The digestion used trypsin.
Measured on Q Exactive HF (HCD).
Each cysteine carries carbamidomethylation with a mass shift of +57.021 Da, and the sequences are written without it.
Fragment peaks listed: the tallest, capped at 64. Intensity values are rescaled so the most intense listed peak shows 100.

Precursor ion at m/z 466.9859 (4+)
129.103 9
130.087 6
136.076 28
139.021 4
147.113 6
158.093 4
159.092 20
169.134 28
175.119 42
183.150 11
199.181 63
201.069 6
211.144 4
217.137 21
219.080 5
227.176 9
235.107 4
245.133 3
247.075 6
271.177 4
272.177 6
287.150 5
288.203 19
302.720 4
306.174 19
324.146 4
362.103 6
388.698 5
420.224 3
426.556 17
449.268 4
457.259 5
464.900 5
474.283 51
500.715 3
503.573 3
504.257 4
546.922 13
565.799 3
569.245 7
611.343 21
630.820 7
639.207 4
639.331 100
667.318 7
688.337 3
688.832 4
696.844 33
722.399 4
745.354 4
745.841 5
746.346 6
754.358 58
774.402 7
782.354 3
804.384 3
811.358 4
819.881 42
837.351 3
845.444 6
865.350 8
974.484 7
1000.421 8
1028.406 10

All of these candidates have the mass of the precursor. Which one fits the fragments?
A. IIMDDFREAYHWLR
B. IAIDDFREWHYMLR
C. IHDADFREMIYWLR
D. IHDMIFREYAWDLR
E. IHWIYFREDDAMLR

Selected: A, IIMDDFREAYHWLR.

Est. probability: 0.99
Peak assignments:
m/z 136.076: imm Y
m/z 158.093: y1-NH3+
m/z 159.092: imm W
m/z 175.119: y1+
m/z 199.181: a2+
m/z 217.137: internal IM-CO
m/z 219.080: internal MD-CO
m/z 227.176: b2+
m/z 235.107: internal AY
m/z 245.133: internal IM
m/z 247.075: internal MD
m/z 271.177: y2-NH3+
m/z 288.203: y2+
m/z 306.174: y4++
m/z 324.146: internal HW
m/z 362.103: internal MDD
m/z 426.556: y9+++
m/z 457.259: y3-NH3+
m/z 464.900: y10+++
m/z 474.283: y3+
m/z 504.257: internal FREA
m/z 546.922: y12+++
m/z 565.799: y8++
m/z 611.343: y4+
m/z 630.820: y9-NH3++
m/z 639.331: y9++
m/z 688.337: y10-NH3++
m/z 688.832: y10-NH3++ 13C
m/z 696.844: y10++
m/z 745.354: y11-H2O++
m/z 745.841: y11-NH3++
m/z 746.346: y11-NH3++ 13C
m/z 754.358: y11++
m/z 774.402: y5+
m/z 811.358: y12-NH3++
m/z 819.881: y12++
m/z 845.444: y6+
m/z 974.484: y7+